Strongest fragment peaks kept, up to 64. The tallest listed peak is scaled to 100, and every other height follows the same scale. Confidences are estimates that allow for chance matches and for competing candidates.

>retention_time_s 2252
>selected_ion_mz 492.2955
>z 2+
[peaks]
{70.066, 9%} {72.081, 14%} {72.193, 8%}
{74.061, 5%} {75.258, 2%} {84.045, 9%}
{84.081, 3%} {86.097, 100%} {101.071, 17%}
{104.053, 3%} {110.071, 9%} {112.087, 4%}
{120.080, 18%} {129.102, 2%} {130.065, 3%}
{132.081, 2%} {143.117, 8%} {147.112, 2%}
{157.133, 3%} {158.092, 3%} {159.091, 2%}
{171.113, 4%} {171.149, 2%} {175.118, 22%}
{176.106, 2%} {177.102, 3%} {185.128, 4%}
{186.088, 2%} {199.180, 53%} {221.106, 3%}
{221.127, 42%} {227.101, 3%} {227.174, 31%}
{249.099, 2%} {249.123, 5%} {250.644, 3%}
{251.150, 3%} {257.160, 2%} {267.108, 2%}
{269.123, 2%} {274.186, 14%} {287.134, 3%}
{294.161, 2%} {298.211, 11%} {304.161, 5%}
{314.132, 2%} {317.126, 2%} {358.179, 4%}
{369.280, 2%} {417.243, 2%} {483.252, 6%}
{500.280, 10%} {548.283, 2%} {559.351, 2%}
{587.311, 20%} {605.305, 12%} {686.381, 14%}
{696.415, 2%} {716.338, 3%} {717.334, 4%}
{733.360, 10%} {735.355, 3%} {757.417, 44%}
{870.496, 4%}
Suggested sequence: LLAVSPEVR (99%)
Chemical formula: C44H78N12O13; Theoretical neutral mass: 982.5811 Da; Matched intensity: 67%; Cleavages seen: 7 of 8; Source protein: Transcriptional regulatory protein DevR (DosR) (devR, A0A0K2G7Q0); Taxon: Nitrospira moscoviensis
Peak labels:
P immonium 70.066
V immonium 72.081
E-H2O immonium 84.045
L/I immonium 86.097
R-NH3 immonium 112.087
internal AV-CO 143.117
internal LA-CO 157.133
y1-NH3 158.092
internal AV 171.113
y1 175.118
internal LA 185.128
a2 199.180
internal PE 227.101
b2 227.174
y4²⁺ 250.644
y2-NH3 257.160
y2 274.186
y5²⁺ 294.161
b3 298.211
internal SPE 314.132
y4-NH3 483.252
y4 500.280
y5 587.311
y6 686.381
y7 757.417
y8 870.496
Likely also present: TFQGMIER, 2+, precursor 491.24. Ions: b2 249.123, y2 304.161, y3 417.243, y4 548.283, y5 605.305, y6 733.360

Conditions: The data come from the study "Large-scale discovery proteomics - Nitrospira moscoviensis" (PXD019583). Sample origin: Nitrospira moscoviensis. Conditions of this sample: run type: fraction series; strain: M-1; genome: NZ_CP011801.1; material: cells; medium: NOB mineral salts medium with nitrite; setting: membrane bioreactor, steady state; extract: soluble protein fraction, high pH reversed-phase fractionated; fraction: high pH fraction 8. The protease here was trypsin. The instrument used was Q Exactive.